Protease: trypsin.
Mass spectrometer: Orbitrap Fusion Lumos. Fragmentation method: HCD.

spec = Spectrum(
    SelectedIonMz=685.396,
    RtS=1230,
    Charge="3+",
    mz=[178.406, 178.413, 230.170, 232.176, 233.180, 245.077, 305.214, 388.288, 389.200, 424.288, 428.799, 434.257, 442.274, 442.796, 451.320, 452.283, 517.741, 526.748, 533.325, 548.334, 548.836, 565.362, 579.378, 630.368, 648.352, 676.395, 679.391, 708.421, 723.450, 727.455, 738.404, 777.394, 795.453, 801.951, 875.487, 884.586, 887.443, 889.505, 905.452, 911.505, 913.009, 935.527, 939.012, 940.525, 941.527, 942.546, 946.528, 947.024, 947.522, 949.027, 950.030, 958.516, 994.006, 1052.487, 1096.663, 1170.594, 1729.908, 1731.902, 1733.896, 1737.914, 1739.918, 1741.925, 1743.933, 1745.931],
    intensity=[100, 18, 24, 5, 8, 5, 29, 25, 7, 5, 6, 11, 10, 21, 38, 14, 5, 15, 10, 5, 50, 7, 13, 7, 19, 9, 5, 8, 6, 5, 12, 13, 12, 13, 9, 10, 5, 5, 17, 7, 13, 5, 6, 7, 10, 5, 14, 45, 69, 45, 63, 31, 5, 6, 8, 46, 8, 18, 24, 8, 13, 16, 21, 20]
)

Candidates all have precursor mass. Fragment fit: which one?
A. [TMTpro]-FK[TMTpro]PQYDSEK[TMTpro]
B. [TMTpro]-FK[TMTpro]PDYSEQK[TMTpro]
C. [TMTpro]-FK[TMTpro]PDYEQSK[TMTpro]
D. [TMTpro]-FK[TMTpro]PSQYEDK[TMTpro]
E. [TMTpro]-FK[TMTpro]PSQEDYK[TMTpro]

B fits best.

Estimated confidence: confident, 99%
Interpreted peaks: 305.214 = tag ion, 424.288 = a1, 442.796 = b2(2+), 451.320 = y1, 452.283 = b1, 548.836 = b4(2+), 579.378 = y2, 630.368 = b5(2+), 679.391 = precursor-H2O(3+), 708.421 = y3, 738.404 = b7(2+), 795.453 = y4, 801.951 = y8(2+), 884.586 = b2, 958.516 = y5, 1096.663 = b4, 1170.594 = y7